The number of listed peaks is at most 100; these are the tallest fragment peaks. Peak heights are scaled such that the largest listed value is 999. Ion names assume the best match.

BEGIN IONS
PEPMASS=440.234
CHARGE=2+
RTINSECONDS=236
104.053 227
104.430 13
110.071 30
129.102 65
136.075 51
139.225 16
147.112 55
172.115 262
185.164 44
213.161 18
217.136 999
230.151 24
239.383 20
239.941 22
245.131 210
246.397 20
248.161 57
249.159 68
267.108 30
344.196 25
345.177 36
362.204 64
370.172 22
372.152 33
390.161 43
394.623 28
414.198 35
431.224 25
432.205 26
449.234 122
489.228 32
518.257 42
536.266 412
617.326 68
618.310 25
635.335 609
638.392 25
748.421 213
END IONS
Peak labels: 147.112 = y1 +K | 248.161 = y2 +T | 362.204 = y3 +N | 449.234 = y4 +S | 536.266 = y5 +S | 635.335 = y6 +V | 748.421 = y7 +L | 245.131 = b2 +ML | 344.196 = b3 +V | 431.224 = b4 +S | 518.257 = b5 +S | 129.102 = y1-H2O | 230.151 = y2-H2O | 345.177 = y3-NH3 | 432.205 = y4-NH3 | 617.326 = y6-H2O | 618.310 = y6-NH3 | 217.136 = a2 | 185.164 = int(LV-CO) | 213.161 = int(LV) | 390.161 = int(SSNT) | 104.053 = immonium M
Candidates, best first:
1) MLVSSNTK (99%)
Modified residues: none
Theoretical neutral mass: 878.4532 Da
Explained intensity: 83%
Cleavages seen: 7 of 7
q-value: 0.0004

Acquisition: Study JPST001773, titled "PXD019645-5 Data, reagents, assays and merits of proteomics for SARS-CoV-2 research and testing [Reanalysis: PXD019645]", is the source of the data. Protease for the digest: trypsin. The data come from Orbitrap Fusion Lumos.